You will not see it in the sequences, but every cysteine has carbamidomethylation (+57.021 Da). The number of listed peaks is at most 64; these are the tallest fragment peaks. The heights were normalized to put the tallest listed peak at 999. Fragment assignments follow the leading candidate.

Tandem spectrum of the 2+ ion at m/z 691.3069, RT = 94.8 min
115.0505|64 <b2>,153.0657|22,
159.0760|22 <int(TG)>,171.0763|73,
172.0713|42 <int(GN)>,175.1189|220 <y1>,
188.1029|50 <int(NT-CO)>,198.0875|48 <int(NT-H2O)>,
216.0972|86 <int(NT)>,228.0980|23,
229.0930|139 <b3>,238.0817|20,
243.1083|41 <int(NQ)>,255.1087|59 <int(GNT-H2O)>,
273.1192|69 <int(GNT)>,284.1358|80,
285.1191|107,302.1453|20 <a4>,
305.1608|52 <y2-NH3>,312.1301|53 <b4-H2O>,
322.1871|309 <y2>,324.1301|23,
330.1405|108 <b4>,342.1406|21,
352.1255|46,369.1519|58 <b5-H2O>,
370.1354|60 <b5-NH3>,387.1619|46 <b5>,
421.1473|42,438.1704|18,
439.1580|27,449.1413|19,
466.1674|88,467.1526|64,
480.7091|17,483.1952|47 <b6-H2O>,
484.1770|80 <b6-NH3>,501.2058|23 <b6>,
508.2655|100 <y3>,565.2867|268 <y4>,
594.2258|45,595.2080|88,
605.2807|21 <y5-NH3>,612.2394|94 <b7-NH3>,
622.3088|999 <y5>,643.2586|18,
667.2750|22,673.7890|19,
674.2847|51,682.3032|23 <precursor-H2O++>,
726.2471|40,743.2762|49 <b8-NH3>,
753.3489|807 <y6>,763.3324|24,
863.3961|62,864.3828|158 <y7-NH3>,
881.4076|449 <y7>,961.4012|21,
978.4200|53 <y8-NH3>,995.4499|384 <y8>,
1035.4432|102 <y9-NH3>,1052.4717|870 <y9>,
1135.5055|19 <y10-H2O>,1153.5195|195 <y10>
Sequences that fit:
- GGNTGNQMGGWFR, probability 0.99
Modifications: none
Formula: C58H84N20O18S
Calculated mass: 1380.5993 Da
Mass error: -0.1 ppm
Intensity explained: 85%
From protein: Twin-arginine translocation pathway signal (NAMH_0875, B9L9H0)
Location: 148-160
Order taken from the database: none

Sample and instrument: Source species: Nautilia sp. PV-1. Recorded for this sample: strain: PV-1; material: cells; genome: NZ_CP026530. The protease used was trypsin. Data acquired on Q Exactive HF.